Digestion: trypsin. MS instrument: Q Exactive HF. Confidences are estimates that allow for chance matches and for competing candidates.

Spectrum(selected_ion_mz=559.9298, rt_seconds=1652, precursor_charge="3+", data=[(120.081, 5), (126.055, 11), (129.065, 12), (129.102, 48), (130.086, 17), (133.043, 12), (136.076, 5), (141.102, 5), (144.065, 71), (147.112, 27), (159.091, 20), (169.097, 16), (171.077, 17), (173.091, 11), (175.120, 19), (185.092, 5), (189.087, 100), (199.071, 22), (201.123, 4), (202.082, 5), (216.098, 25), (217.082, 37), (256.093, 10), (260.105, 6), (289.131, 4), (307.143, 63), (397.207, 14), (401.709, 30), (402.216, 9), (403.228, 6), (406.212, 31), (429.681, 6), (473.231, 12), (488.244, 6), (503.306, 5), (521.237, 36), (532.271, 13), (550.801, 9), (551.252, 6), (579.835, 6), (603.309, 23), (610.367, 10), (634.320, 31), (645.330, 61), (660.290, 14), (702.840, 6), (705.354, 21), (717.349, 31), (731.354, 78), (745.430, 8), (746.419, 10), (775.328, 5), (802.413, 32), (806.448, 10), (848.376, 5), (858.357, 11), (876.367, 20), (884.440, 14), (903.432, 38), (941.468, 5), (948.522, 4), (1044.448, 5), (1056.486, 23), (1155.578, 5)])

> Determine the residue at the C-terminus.
Lysine, K.

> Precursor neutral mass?
(m/z − 1.00728) × 3 = 1676.768 Da.

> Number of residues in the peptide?
It has 15 residues.

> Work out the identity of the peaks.
a_2 at 189.087, y_13++ at 731.354, y_2 at 307.143, y_11++ at 645.330, y_1-H2O at 129.102, b_2 at 217.082, y_4 at 521.237, y_7 at 802.413, y_5 at 634.320, y_3 at 406.212, y_7++ at 401.709, y_1 at 147.112, b_2-H2O at 199.071, y_6 at 705.354, b_8 at 876.367, y_1-NH3 at 130.086, internal PA at 169.097, internal PAID at 397.207, imm C(cam) at 133.043, b_8-H2O at 858.357, b_3-H2O at 256.093, b_8-H2O++ at 429.681, y_12++ at 702.840, internal VC(+57.02) at 260.105, internal TRET at 488.244, b_10 at 1044.448, internal PA-CO at 141.102, b_7 at 775.328, a_8 at 848.376, y_2-H2O at 289.131

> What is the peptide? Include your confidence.
* DTGDTRETPAIDVC(+57.02)K | near certain, 99%